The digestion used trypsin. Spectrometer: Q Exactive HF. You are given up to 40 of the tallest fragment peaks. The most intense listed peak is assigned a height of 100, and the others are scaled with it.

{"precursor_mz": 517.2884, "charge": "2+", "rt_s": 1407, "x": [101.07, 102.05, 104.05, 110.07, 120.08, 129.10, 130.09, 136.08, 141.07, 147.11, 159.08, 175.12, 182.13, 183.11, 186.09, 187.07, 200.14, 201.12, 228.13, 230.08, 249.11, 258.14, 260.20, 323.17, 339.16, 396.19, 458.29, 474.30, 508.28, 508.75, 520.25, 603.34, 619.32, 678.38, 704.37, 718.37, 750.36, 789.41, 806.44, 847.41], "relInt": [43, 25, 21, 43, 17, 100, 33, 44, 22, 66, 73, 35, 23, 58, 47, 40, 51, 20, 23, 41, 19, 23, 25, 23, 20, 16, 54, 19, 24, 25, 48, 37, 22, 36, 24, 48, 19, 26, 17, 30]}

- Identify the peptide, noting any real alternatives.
  QVQGYPTIK (99%)

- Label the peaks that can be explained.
  129.10 is y1-H2O, 147.11 is y1, 458.29 is y4, 200.14 is a2, 136.08 is immonium Y, 101.07 is a1, 678.38 is y6, 130.09 is y1-NH3, 789.41 is y7-NH3, 260.20 is y2, 508.28 is precursor-H2O^2, 228.13 is b2, 339.16 is b3-NH3, 806.44 is y7, 396.19 is b4-NH3

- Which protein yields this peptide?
  protein disulfide-isomerase (LOC116298807, A0A6P8I3T1, Actinia tenebrosa), residues 226 to 234.